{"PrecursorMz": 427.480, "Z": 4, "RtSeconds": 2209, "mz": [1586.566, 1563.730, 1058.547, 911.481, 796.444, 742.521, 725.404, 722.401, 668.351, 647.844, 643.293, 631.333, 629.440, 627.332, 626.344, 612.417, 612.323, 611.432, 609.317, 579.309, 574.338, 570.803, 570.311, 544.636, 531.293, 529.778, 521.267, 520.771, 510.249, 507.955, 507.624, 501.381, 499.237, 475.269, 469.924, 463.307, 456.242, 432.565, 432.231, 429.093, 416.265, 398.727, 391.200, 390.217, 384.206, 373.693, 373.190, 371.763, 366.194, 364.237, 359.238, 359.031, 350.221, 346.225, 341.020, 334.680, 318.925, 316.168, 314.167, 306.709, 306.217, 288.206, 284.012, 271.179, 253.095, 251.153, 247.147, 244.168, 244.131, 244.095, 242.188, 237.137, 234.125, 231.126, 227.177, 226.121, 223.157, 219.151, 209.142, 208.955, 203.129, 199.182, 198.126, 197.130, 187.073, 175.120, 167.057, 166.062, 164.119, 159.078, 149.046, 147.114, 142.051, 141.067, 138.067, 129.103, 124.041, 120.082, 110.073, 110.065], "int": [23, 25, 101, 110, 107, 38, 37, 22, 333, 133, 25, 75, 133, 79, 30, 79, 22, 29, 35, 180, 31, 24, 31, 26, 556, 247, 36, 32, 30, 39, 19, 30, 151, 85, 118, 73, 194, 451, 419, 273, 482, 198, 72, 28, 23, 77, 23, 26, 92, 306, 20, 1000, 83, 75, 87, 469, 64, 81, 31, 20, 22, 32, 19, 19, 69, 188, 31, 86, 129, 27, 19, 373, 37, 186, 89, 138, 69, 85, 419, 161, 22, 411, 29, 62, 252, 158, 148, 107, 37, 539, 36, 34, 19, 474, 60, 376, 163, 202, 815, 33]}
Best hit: GELIHVFN[Deamidated]KHDGALR (90%)
From protein: Cytosolic 5'-nucleotidase 3A (NT5C3A, Q9H0P0)
Measured neutral mass: 1705.891 Da
Order not fixed by the main ion series: G1-E2
Interpreted peaks: 110.07 (imm(H)), 120.08 (imm(F)), 159.08 (a2), 175.12 (y1), 187.07 (b2), 199.18 (internal LI-CO), 209.14 (internal HV-CO), 219.15 (internal VF-CO), 223.16 (internal IH-CO), 227.18 (internal LI), 237.14 (internal HV), 244.10 (internal DGA), 244.13 (internal N[Deamidated]K), 247.15 (internal VF), 251.15 (internal IH), 253.10 (internal HD), 271.18 (y2-NH3), 288.21 (y2), 334.68 (y6(2+)), 350.22 (internal IHV), 359.24 (y3), 364.24 (internal LIH), 384.21 (internal HVF), 390.22 (y7-NH3(2+)), 391.20 (internal FN[Deamidated]K), 398.73 (b7(2+)), 416.27 (y4), 432.23 (y11(3+)), 432.57 (y11(3+) M+1), 456.24 (b8(2+)), 463.31 (internal LIHV), 469.92 (y12(3+)), 499.24 (internal HVFN[Deamidated]), 507.62 (y13(3+)), 520.77 (y9-H2O(2+)), 521.27 (y9-NH3(2+)), 529.78 (y9(2+)), 531.29 (y5), 570.31 (y10-H2O(2+)), 570.80 (y10-NH3(2+)), 579.31 (y10(2+)), 647.84 (y11(2+)), 668.35 (y6), 796.44 (b7), 911.48 (y8), 1058.55 (y9)

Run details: In terms of species, the sample is from Homo sapiens. Proteolysis: trypsin. MS2 fragmentation method: HCD.